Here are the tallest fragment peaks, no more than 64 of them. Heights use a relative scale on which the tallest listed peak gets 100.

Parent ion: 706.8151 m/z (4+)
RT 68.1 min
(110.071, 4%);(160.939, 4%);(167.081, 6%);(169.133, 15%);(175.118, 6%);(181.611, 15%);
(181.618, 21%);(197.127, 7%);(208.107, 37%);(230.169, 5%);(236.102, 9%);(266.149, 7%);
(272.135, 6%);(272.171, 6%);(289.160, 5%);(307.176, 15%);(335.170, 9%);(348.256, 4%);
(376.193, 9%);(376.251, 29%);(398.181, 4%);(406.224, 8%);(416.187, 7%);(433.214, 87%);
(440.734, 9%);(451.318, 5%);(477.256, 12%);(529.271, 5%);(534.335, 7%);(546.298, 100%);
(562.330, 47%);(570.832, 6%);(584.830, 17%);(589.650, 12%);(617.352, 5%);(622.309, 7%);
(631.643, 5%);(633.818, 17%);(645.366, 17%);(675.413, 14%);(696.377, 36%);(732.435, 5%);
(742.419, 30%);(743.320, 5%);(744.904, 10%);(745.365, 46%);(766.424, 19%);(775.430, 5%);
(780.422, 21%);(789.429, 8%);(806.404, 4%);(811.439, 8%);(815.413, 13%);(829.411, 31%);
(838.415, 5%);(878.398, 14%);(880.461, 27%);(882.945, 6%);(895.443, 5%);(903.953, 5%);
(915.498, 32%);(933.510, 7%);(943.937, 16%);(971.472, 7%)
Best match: (+304.21)-AWLGGGS(+79.97)PRPGS(+79.97)PAC(+57.02)S(+79.97)PVLGSGGR
How sure: very likely
Next best: none close
PTMs: a TMTpro tag on the N-terminus, phosphorylation on S7, phosphorylation on S12, carbamidomethylation on C15 and phosphorylation on S16 | Molecular formula: C105[13C]7H182N33[15N]2O42P3S | Precursor error: +0.8 ppm | Share of listed intensity explained: 63% | Bond coverage: 13 of 23 | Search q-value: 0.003 | Taxon: Homo sapiens | Neutral mass: 2823.231 Da
Peak labels: 169.133 (PV-CO internal), 175.118 (y1), 197.127 (PV internal), 208.107 (y5-H2O++), 272.135 (y3-NH3), 289.160 (y3), 348.256 (a1), 376.193 (y4), 376.251 (b1), 406.224 (y9-H3PO4++), 416.187 (y5-NH3), 433.214 (y5), 529.271 (y6-NH3), 534.335 (a2), 546.298 (y6), 562.330 (b2), 584.830 (b9-H3PO4++), 633.818 (b9++), 645.366 (y7), 675.413 (b3), 732.435 (b4), 742.419 (y8), 745.365 (b12-H3PO4++), 811.439 (y9-H3PO4), 829.411 (b14-H3PO4++), 878.398 (b14++), 915.498 (b7-H3PO4), 971.472 (y10-H3PO4)

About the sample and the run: Origin (species): Homo sapiens. Sample details: strain: RPE1; material: cells; tmt mix: wild type and Cdh1 mutant, barasertib and untreated. The protein sample was treated with trypsin for digestion. Tandem mass spectra were obtained on Orbitrap Eclipse by means of HCD fragmentation.